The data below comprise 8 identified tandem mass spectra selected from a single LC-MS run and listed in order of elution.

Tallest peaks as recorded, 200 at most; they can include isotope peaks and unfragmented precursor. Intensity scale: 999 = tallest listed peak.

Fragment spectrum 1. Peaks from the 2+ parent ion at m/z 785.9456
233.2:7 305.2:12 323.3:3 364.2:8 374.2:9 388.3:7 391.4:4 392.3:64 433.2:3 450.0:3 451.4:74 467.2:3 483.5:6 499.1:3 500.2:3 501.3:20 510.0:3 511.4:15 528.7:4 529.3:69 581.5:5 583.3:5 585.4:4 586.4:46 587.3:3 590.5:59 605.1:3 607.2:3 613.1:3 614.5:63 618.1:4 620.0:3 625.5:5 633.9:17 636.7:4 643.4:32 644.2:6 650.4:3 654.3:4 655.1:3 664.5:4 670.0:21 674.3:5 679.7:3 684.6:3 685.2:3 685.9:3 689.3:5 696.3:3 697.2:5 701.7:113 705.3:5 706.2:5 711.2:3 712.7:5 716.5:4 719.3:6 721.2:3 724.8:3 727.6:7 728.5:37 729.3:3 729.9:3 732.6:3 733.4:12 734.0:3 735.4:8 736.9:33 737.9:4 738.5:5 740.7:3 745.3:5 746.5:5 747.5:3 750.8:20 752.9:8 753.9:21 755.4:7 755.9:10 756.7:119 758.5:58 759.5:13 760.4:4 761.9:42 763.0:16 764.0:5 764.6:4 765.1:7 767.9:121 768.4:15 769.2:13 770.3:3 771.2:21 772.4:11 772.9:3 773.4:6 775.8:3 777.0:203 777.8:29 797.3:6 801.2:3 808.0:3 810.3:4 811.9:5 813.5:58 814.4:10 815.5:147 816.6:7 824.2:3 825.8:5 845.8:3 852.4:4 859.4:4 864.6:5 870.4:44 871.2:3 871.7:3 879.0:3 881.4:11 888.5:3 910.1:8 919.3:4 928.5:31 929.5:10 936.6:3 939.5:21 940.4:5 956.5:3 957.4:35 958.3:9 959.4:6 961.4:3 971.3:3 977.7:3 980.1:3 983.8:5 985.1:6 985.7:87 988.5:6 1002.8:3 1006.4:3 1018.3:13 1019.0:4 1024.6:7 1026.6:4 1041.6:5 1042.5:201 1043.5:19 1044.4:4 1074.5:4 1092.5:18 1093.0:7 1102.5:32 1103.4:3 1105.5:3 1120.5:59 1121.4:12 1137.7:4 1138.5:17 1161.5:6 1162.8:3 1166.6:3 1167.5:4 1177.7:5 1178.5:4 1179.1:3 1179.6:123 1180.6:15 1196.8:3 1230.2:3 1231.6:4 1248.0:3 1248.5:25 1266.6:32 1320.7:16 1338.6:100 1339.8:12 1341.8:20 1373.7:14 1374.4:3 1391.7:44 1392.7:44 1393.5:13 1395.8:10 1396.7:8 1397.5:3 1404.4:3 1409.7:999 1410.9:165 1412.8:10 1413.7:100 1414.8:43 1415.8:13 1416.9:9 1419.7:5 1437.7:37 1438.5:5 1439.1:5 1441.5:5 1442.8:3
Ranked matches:
1. (tmtpro)-SHGGLGGSYK(tmtpro) | secure
Fragment assignments:
451.4: y1
614.5: y2
701.7: y3
758.5: y4
815.5: y5
928.5: y6
985.7: y7
1042.5: y8
1179.6: y9
590.5: y9 2+
392.3: b1
529.3: b2
586.4: b3
643.4: b4
756.7: b5
813.5: b6
870.4: b7
957.4: b8
1120.5: b9
939.5: b8-H2O
1102.5: b9-H2O
501.3: a2
728.5: a5
777.0: precursor-H2O 2+
587.3: b3 iso1
644.2: b4 iso1
759.5: y4 iso1
814.4: b6 iso1
816.6: y5 iso1
929.5: y6 iso1
940.4: b8-H2O iso1
958.3: b8 iso1
1043.5: y8 iso1
1103.4: b9-H2O iso1
1121.4: b9 iso1
1180.6: y9 iso1

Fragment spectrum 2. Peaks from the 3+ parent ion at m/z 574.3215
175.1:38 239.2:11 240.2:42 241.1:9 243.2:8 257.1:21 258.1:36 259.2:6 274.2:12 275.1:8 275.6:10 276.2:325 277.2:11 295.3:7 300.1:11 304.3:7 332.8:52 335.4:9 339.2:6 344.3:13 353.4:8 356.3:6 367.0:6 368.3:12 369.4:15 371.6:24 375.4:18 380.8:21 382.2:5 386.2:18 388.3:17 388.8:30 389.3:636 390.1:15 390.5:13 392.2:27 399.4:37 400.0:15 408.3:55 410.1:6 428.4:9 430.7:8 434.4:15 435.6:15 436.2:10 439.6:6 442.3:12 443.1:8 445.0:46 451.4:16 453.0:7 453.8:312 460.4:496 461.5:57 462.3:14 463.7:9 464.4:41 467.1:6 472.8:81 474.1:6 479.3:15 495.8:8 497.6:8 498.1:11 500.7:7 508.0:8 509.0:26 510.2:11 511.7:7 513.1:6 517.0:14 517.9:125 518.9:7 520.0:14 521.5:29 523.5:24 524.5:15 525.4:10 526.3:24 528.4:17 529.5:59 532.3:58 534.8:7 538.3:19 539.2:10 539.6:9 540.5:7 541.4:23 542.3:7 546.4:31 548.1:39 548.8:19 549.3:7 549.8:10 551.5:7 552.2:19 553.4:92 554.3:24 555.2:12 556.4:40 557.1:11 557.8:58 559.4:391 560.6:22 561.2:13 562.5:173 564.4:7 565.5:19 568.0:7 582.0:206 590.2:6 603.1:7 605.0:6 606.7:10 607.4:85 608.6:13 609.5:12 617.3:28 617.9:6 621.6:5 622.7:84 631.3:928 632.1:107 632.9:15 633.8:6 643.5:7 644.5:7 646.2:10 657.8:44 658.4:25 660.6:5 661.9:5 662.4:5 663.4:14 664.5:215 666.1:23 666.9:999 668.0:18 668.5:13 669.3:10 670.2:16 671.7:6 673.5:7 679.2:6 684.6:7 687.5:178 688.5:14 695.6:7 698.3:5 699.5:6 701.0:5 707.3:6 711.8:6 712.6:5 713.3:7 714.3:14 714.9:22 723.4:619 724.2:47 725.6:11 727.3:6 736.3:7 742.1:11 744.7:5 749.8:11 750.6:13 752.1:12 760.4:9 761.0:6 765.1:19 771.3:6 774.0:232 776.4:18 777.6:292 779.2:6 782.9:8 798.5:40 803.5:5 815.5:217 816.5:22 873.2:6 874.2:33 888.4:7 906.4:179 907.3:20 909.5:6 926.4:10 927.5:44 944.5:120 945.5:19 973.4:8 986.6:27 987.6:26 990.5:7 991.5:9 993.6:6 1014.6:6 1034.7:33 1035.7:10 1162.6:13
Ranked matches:
1. (tmtpro)-SSQGLEQQVAITR | secure
Fragment assignments:
276.2: y2
389.3: y3
460.4: y4
559.4: y5
687.5: y6
815.5: y7
408.3: y7 2+
944.5: y8
472.8: y8 2+
529.5: y9 2+
392.2: b1
607.4: b3
664.5: b4
777.6: b5
906.4: b6
453.8: b6 2+
1034.7: b7
517.9: b7 2+
582.0: b8 2+
631.3: b9 2+
666.9: b10 2+
723.4: b11 2+
774.0: b12 2+
541.4: y5-H2O
798.5: y7-NH3
399.4: y7-H2O 2+
509.0: b7-H2O 2+
461.5: y4 iso1
542.3: y5-H2O iso1
560.6: y5 iso1
608.6: b3 iso1
688.5: y6 iso1
816.5: y7 iso1
907.3: b6 iso1
945.5: y8 iso1
1035.7: b7 iso1

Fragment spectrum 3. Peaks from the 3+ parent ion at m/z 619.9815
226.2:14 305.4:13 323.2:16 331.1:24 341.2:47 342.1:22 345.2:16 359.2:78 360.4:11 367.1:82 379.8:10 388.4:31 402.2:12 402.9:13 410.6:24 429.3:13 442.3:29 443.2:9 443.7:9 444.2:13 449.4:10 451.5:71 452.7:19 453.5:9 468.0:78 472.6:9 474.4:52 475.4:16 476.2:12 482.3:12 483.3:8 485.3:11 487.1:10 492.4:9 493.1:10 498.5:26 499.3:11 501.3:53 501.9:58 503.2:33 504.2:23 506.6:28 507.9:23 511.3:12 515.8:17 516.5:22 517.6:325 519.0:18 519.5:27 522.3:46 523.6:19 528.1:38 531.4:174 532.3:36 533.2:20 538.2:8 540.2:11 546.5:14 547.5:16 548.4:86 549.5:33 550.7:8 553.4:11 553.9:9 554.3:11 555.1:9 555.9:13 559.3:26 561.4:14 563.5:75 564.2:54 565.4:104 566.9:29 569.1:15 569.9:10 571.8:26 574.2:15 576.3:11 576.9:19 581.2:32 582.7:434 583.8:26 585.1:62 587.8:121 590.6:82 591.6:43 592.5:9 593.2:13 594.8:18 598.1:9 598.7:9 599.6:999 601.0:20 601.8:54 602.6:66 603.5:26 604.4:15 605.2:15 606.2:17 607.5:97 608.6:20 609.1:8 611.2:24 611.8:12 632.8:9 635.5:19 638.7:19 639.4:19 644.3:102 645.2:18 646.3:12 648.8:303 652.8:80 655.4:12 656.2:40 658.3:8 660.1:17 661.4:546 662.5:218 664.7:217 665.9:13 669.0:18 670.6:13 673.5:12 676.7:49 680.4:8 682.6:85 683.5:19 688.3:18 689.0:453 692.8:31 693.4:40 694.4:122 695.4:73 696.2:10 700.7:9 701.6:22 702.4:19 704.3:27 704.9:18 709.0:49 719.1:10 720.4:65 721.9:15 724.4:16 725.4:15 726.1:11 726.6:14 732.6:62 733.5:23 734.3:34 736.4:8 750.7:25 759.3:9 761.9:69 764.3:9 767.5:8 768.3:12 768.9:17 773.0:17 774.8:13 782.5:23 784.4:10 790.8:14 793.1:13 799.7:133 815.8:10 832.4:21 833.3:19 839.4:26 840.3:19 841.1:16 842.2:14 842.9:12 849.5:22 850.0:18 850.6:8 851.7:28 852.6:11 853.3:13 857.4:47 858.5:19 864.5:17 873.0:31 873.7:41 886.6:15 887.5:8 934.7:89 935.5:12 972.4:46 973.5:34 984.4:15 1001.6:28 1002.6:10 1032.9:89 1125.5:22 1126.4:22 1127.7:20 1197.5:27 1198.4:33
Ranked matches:
1. (tmtpro)-GSVLPQDYYGDPSR | secure
Fragment assignments:
359.2: y3
474.4: y4
531.4: y5
694.4: y6
857.4: y7
972.4: y8
599.6: y10 2+
548.4: b3
661.4: b4
1001.6: b7
582.7: b8 2+
664.7: b9 2+
590.6: y10-H2O 2+ or y10-NH3 2+
360.4: y3 iso1
475.4: y4 iso1
532.3: y5 iso1
549.5: b3 iso1
662.5: b4 iso1
858.5: y7 iso1
973.5: y8 iso1
1002.6: b7 iso1

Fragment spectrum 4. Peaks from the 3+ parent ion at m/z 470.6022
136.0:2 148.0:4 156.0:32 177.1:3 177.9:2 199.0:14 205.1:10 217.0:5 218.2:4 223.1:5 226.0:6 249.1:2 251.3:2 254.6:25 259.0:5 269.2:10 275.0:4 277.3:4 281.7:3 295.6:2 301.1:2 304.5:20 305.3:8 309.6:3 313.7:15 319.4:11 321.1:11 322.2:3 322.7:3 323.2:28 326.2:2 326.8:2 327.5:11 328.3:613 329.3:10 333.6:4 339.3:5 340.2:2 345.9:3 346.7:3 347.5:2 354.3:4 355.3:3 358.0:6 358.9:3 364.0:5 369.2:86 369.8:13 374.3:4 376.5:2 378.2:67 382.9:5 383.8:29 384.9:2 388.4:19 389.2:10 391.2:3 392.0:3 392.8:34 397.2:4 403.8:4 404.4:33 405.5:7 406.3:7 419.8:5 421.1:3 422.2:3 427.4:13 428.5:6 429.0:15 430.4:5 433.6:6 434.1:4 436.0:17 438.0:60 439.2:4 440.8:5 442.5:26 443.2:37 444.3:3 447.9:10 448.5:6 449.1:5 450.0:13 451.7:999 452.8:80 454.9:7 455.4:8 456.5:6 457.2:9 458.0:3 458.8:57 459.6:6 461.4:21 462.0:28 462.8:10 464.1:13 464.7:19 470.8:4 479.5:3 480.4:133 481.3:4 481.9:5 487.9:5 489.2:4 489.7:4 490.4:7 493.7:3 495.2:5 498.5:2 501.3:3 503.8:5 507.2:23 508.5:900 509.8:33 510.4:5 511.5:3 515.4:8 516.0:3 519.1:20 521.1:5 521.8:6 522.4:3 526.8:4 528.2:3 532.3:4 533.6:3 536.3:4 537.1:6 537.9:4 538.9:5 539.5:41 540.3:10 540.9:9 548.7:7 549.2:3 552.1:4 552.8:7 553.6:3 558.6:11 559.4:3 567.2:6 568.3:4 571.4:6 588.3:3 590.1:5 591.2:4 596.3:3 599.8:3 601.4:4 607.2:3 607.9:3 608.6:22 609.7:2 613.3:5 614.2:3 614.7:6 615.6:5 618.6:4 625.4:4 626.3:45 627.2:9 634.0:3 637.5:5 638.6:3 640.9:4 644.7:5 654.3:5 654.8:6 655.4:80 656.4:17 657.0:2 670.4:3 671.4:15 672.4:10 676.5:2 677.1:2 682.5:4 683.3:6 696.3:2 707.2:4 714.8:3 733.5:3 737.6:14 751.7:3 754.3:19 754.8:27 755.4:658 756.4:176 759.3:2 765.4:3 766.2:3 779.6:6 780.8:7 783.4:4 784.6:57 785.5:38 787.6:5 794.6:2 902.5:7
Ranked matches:
1. (tmtpro)-SFSEFGK(tmtpro) | secure
Fragment assignments:
508.5: y2
655.4: y3
328.3: y3 2+
784.6: y4
392.8: y4 2+
509.8: y6 2+
539.5: b2
626.3: b3
755.4: b4
378.2: b4 2+
480.4: b6 2+
383.8: y4-H2O 2+
369.2: b4-H2O 2+
451.7: b5 2+ or y1
540.3: b2 iso1
627.2: b3 iso1
656.4: y3 iso1
756.4: b4 iso1

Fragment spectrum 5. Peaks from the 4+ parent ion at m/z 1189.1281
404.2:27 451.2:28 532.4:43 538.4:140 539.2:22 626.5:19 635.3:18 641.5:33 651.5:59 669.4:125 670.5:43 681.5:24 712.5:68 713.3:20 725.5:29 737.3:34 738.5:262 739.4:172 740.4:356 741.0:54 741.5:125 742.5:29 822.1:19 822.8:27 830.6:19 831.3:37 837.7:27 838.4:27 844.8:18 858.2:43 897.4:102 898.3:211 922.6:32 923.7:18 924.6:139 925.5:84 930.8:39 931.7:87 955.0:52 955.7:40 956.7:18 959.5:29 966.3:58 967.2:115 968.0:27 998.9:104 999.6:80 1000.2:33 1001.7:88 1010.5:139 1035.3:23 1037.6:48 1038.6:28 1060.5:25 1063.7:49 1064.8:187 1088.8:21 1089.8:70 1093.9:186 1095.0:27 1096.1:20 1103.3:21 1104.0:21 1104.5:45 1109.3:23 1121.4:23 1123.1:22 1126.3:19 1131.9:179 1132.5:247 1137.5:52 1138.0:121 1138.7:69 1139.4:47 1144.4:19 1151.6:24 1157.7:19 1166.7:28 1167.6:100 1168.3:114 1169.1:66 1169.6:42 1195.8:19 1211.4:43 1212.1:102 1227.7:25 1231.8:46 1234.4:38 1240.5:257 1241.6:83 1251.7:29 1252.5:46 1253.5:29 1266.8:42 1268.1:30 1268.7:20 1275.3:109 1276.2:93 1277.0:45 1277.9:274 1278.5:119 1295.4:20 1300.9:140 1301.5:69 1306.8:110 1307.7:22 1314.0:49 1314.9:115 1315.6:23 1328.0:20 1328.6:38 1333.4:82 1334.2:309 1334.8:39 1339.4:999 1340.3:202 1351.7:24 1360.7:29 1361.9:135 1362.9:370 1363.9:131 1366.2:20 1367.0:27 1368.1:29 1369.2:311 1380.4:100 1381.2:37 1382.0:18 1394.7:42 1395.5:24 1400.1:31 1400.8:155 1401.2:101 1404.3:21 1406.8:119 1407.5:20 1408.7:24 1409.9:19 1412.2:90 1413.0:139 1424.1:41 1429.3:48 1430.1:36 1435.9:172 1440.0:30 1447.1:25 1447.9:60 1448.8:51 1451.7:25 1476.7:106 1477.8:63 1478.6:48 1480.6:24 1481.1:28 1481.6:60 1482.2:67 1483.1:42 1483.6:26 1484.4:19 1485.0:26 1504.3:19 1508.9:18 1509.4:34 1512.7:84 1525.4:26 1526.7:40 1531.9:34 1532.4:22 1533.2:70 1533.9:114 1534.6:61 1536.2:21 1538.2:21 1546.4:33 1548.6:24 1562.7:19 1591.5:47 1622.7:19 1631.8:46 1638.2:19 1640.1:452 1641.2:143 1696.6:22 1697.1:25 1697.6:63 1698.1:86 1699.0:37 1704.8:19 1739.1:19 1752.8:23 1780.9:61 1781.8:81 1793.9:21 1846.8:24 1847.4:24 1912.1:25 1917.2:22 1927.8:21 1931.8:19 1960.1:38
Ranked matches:
1. (tmtpro)-VQHAPPEMGPQPSAEASWQFFMSDK(tmtpro)PLNLSVSLSK(tmtpro) | secure
Fragment assignments:
538.4: y2
651.5: y3
738.5: y4
924.6: y6
1037.6: y7
1361.9: y10
998.9: y13 2+
1275.3: y17 2+
1412.2: y19 2+
1168.3: y26 3+
532.4: b2
669.4: b3
740.4: b4
1063.7: b7
1251.7: b9
1476.7: b11
1240.5: b20 2+
1131.9: b25 3+
1339.4: b31 3+
641.5: a3
539.2: y2 iso1
670.5: b3 iso1
925.5: y6 iso1
1038.6: y7 iso1
1477.8: b11 iso1

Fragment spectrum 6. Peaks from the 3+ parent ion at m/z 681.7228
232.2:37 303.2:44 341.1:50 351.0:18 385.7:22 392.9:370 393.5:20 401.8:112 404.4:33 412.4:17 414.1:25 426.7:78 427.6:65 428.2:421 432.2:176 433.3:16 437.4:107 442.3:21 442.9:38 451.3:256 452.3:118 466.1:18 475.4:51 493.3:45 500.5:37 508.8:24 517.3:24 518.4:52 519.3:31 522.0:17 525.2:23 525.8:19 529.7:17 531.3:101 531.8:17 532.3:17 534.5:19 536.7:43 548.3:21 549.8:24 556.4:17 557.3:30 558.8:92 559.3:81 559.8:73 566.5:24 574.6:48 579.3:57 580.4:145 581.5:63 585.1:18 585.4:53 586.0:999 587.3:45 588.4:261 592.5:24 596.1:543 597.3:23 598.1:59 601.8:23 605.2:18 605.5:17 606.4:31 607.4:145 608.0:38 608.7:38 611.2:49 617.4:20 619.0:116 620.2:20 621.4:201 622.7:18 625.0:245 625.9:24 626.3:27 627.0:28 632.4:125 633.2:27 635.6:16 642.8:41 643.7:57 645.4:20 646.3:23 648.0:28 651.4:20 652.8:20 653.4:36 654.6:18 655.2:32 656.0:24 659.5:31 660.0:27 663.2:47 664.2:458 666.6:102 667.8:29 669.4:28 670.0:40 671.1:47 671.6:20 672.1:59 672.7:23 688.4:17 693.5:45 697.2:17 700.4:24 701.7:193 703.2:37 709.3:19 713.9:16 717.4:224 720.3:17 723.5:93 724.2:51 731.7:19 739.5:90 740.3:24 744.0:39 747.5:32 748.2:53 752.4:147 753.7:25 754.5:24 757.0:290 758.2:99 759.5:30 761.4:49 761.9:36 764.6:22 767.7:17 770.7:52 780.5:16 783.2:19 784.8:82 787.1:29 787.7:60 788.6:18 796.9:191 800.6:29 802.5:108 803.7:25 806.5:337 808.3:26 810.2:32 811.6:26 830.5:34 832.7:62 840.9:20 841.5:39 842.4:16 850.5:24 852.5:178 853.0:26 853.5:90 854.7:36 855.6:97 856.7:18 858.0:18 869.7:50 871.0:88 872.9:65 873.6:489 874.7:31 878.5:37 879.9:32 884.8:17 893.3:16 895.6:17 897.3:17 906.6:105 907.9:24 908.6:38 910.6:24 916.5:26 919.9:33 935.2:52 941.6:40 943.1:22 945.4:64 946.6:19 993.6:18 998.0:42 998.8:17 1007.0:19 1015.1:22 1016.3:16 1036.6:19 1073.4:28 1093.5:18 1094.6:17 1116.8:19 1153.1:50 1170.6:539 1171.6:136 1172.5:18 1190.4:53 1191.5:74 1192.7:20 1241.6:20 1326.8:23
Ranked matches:
1. (tmtpro)-VALITAPQDLWVEAGR | secure
Fragment assignments:
232.2: y2
303.2: y3
432.2: y4
531.3: y5
717.4: y6
830.5: y7
1170.6: y10
586.0: y10 2+
621.4: y11 2+
784.8: y14 2+
404.4: b1
475.4: b2
588.4: b3
802.5: b5
401.8: b5 2+
873.6: b6
437.4: b6 2+
607.4: b9 2+
1326.8: b10
664.2: b10 2+
757.0: b11 2+
806.5: b12 2+
871.0: b13 2+
906.6: b14 2+
855.6: b6-H2O
433.3: y4 iso1
856.7: b6-H2O iso1
874.7: b6 iso1
1171.6: y10 iso1

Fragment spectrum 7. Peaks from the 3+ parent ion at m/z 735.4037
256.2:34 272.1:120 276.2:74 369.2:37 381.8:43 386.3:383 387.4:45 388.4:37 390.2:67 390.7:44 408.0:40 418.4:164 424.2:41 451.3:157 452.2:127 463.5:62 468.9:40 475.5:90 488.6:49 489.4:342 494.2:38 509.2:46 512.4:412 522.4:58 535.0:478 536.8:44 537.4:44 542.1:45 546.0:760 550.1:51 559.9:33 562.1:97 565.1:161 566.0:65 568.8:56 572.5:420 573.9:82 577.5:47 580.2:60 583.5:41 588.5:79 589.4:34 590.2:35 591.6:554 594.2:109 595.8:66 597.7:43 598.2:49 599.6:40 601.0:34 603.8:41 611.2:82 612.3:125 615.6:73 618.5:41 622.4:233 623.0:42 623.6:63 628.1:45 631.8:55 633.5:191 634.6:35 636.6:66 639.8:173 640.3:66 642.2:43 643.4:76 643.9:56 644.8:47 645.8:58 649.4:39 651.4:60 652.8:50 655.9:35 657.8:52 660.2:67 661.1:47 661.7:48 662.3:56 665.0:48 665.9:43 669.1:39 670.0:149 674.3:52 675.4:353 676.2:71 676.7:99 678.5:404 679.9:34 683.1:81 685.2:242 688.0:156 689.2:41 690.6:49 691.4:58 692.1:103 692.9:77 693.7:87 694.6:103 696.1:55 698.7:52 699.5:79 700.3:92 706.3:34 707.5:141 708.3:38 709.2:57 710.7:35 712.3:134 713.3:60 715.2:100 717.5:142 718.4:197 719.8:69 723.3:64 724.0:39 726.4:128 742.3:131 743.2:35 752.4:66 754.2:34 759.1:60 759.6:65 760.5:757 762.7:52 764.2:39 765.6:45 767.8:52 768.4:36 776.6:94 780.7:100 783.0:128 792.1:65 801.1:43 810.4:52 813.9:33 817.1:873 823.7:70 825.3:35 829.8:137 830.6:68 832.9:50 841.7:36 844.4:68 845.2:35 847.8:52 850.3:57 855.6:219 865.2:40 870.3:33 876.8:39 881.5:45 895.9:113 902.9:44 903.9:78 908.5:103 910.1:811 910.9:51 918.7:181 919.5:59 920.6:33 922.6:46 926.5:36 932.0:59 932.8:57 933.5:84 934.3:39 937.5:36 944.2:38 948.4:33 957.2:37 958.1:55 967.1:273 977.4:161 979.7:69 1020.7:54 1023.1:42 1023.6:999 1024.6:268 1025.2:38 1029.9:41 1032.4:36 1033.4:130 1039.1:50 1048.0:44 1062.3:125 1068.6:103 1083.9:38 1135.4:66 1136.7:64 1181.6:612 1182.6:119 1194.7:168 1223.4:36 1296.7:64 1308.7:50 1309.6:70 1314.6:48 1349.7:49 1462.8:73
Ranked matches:
1. (tmtpro)-GIASFQC(cam)LPALGLWNPR | secure
Fragment assignments:
272.1: y2
386.3: y3
572.5: y4
685.2: y5
742.3: y6
855.6: y7
926.5: y8
1023.6: y9
512.4: y9 2+
1136.7: y10
1296.7: y11
829.8: y14 2+
475.5: b2
633.5: b4
908.5: b6
1068.6: b7
535.0: b7 2+
1181.6: b8
591.6: b8 2+
639.8: b9 2+
1349.7: b10
675.4: b10 2+
1462.8: b11
760.5: b12 2+
817.1: b13 2+
910.1: b14 2+
967.1: b15 2+
387.4: y3 iso1
634.6: b4 iso1
743.2: y6 iso1
1024.6: y9 iso1
1182.6: b8 iso1

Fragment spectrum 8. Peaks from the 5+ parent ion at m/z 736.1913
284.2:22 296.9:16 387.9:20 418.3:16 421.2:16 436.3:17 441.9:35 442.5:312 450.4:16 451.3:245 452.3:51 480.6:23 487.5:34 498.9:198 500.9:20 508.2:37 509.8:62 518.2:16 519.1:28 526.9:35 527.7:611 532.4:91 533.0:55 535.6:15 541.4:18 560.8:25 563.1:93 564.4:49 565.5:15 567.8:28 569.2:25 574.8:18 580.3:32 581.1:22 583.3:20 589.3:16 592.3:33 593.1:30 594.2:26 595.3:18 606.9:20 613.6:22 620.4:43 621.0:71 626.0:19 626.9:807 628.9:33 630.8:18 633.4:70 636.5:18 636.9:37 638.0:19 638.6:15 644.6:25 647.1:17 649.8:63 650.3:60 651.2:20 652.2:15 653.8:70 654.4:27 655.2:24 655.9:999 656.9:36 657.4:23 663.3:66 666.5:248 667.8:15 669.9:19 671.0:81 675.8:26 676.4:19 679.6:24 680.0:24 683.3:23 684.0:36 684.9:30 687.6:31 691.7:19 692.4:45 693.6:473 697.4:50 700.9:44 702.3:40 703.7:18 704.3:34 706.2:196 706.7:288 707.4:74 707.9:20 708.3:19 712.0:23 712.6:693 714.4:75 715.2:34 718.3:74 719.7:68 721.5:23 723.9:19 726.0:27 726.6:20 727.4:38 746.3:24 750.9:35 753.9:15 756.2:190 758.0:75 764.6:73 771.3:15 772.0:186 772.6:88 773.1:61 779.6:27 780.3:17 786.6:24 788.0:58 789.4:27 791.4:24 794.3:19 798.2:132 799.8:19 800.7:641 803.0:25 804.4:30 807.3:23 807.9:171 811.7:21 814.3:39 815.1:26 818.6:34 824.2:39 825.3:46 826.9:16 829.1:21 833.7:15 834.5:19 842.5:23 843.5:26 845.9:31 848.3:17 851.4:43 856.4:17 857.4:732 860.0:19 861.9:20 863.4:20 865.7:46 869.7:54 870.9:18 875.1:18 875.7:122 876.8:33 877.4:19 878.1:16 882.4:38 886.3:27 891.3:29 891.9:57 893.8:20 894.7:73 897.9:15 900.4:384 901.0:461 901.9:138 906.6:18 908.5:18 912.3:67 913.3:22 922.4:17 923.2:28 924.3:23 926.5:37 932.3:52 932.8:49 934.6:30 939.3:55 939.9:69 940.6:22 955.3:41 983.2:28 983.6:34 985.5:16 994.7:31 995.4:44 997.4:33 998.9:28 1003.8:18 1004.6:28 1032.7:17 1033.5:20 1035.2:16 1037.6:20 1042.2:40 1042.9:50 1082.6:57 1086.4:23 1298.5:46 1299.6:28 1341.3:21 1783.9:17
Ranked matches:
1. (tmtpro)-MVMPSWFDLMGLSPDAPEDEAGIK(tmtpro)K(tmtpro) | secure
Fragment assignments:
451.3: y1
442.5: y2 2+
498.9: y3 2+
527.7: y4 2+
563.1: y5 2+
798.2: y9 2+
626.9: y12 3+
655.9: y13 3+
693.6: y14 3+
712.6: y15 3+
756.2: y16 3+
666.5: b3
1298.5: b8
772.0: b10 2+
800.7: b11 2+
857.4: b12 2+
900.4: b13 2+
452.3: y1 iso1
1299.6: b8 iso1

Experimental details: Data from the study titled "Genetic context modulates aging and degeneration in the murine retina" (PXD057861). Sample from Mus musculus. Proteomics part of a multi-omics study of retinal aging across nine genetically diverse mouse strains (C57BL/6J, 129S1/SvImJ, NZO/HlLtJ, WSB/EiJ, CAST/EiJ, PWK/PhJ, NOD/ShiLtJ, A/J, BALB/cJ) at 4, 12 and 18+ months in both sexes. Retinal samples were randomized into TMTpro 16-plex multiplexes with a pooled carrier channel, so each run mixes strains and ages. Sample conditions: material: retina; mixed conditions: nine mouse strains at 4, 12 and 18 months, both sexes, plus pooled carrier channel. Enzymatic digestion was performed using trypsin. Which instrument and fragmentation? Orbitrap Eclipse and CID. Fragment tolerance: 0.5 m/z.